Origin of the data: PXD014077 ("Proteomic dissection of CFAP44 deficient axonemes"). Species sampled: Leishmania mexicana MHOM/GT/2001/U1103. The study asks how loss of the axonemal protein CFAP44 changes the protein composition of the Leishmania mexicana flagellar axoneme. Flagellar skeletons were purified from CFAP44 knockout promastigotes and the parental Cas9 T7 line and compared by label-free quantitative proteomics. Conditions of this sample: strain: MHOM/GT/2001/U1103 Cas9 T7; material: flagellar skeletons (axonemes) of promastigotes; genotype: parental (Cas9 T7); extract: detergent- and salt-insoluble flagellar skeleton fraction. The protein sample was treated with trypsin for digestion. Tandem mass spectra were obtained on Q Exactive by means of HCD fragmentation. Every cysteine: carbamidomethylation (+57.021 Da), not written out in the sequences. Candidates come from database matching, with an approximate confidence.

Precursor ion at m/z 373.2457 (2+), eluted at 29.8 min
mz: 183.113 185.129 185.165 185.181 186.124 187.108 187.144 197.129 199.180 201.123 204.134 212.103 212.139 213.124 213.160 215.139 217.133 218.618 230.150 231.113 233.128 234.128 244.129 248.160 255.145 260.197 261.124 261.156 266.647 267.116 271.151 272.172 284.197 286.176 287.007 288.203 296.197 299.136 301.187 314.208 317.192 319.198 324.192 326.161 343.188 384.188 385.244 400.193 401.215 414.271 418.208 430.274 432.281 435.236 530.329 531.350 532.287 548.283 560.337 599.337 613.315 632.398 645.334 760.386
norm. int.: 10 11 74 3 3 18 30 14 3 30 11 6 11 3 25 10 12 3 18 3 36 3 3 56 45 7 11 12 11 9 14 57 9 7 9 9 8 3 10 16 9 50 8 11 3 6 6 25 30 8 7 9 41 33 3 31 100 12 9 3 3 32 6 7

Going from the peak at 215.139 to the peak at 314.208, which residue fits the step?
The gap equals 99.069 and corresponds to valine (V), which has a residue mass of 99.068.

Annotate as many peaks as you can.
248.160 → y(2) +TK
319.198 → y(3) +A
432.281 → y(4) +L
531.350 → y(5) +V
632.398 → y(6) +T
215.139 → b(2) +LT
314.208 → b(3) +V
230.150 → y(2)-H2O
301.187 → y(3)-H2O
414.271 → y(4)-H2O
197.129 → b(2)-H2O
296.197 → b(3)-H2O
187.144 → a(2)
284.197 → int. VLA
286.176 → int. LAT
385.244 → int. TVLA

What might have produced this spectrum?
LTVLATK (0.99)

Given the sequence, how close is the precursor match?
A theoretical m/z of 373.2445 puts the error at +3.1 ppm.

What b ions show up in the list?
b2 and b3.

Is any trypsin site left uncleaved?
No site was missed.

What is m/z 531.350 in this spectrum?
m/z 531.350 corresponds to y(5), i.e. the last 5 residues (VLATK), charge 1+.